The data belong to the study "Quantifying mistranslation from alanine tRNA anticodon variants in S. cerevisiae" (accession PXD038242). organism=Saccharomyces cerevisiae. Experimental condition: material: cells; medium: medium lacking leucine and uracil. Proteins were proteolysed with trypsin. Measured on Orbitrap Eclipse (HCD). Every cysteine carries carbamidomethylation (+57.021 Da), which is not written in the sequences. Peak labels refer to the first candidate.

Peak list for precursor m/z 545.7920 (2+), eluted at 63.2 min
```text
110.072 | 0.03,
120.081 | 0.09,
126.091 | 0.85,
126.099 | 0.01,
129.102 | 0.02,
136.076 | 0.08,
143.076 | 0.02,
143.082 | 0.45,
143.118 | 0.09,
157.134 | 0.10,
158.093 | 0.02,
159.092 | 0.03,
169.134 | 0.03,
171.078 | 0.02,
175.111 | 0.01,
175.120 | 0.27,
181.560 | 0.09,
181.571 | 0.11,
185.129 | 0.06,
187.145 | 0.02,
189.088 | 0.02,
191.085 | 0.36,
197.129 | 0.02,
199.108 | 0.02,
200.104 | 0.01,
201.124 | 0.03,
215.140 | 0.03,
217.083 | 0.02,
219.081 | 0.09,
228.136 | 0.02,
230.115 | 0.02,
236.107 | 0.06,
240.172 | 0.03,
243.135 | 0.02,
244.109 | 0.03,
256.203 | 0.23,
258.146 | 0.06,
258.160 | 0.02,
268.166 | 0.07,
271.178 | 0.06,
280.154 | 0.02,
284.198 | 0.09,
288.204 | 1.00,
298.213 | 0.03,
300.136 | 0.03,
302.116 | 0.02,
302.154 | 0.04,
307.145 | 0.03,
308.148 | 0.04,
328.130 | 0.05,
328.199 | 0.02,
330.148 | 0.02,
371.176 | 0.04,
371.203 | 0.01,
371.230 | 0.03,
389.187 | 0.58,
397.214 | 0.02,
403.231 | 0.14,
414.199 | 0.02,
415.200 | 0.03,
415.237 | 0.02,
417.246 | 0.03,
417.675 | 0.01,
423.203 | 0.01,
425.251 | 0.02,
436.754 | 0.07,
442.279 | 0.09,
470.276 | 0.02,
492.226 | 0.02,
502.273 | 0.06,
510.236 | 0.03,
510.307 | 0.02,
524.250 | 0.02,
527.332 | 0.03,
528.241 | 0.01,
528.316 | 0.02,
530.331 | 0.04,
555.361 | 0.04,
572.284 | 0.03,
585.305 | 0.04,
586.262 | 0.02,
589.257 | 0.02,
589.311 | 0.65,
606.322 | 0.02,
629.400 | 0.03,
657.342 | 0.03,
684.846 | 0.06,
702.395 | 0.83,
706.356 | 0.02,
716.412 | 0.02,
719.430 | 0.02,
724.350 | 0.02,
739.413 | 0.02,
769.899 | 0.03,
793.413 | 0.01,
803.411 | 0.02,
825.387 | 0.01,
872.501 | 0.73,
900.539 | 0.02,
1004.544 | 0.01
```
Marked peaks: 288.204: y(2), 126.091: Imm-K(ac)-NH3, 702.395: y(5), 872.501: y(6), 589.311: y(4), 389.187: b(3), 191.085: a(2), 175.120: y(1), 256.203: internal-K[Acetyl]I-CO, 403.231: y(3), 219.081: b(2), 143.118: Imm-K(ac), 284.198: internal-K[Acetyl]I, 436.754: y(6) 2+, 271.178: y(2)-NH3, 502.273: b(4), 371.176: b(3)-H2O, 302.154: internal-MK[Acetyl], 585.305: internal-K[Acetyl]IWD, 159.092: Imm-W, 415.200: internal-IWD, 572.284: y(4)-NH3, 158.093: y(1)-NH3, 470.276: internal-K[Acetyl]IW, 415.237: internal-MK[Acetyl]I, 302.116: internal-WD
Sequences that fit: {"SMK[Acetyl]IWDIR": "firm"}
Cleavages seen: 6 of 7; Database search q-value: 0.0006; Species: Saccharomyces cerevisiae; Residues the ladder does not order: S1-M2